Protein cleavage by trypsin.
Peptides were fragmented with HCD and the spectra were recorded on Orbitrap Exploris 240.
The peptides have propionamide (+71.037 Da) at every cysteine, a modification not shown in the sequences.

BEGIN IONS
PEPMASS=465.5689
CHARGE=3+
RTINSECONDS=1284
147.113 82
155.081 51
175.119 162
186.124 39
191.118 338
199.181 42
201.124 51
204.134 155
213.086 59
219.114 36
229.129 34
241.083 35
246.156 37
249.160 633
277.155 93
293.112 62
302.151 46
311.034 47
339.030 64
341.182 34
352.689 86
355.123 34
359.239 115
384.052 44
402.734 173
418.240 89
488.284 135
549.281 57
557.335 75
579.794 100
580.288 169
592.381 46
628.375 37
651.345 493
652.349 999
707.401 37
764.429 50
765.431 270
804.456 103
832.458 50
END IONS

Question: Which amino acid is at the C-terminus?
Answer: Lysine (K)

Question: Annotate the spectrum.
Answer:
| m/z | ion |
|---|---|
| 147.113 | y1+ +K |
| 204.134 | y2+ +G |
| 592.381 | y5+ +KFL |
| 707.401 | y6+ +D |
| 804.456 | y7+ +P |
| 402.734 | y7++ |
| 219.114 | b2+ +AF |
| 186.124 | y2-H2O+ |
| 579.794 | y10-H2O++ |
| 580.288 | y10-NH3++ |
| 191.118 | a2+ |
| 341.182 | internal PDK |

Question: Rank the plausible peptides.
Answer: AFQEDPDKFLGK
Confidence: 99%

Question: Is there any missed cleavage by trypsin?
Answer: 1 missed: after K8.

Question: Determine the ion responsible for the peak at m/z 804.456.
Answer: m/z 804.456 is identified as y7+, representing the last 7 residues (PDKFLGK), charge 1+.

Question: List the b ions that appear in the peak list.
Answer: b2.